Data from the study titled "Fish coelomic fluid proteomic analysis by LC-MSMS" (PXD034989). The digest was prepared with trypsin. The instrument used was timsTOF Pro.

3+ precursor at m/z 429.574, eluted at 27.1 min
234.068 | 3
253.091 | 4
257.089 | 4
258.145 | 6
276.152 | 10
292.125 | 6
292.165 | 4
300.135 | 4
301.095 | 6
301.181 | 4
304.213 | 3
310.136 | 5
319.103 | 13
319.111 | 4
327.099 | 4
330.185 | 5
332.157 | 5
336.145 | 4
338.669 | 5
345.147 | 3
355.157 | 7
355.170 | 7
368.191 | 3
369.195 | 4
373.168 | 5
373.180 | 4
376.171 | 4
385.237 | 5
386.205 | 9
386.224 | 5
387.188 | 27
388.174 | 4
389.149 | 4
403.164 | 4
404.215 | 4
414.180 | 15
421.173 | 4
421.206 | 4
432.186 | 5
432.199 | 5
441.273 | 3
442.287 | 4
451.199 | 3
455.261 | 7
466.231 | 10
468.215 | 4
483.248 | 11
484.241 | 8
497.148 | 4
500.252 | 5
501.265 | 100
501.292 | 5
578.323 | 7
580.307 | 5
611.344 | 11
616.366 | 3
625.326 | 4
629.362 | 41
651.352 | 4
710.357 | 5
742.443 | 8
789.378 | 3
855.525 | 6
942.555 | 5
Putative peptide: LC[Carbamidomethyl]ASLLKPQEK
Posterior probability: 0.99
Other contenders: none close
Modifications: carbamidomethylation on C2
Formula: C56H99N15O17S
Calculated monoisotopic mass: 1285.7064 Da
Matched intensity: 60%
Backbone bonds with an ion: 7 of 10
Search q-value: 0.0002
Observed mass: 1285.700 Da
Residues the ladder does not order: L1-A3, E10-K11
Explained peaks:
y2-H2O+	258.145
y2+	276.152
C[Carbamidomethyl]AS-H2O internal	301.095
C[Carbamidomethyl]AS internal	319.103
PQE internal	355.157
y3-H2O+	386.205
y3-NH3+	387.188
y3+	404.215
b4-H2O+	414.180
b4+	432.186
y4-H2O+	483.248
y4-NH3+	484.241
y4+	501.265
y10-H2O++	578.323
y5-H2O+	611.344
y5+	629.362
y6+	742.443
y7+	855.525
y8+	942.555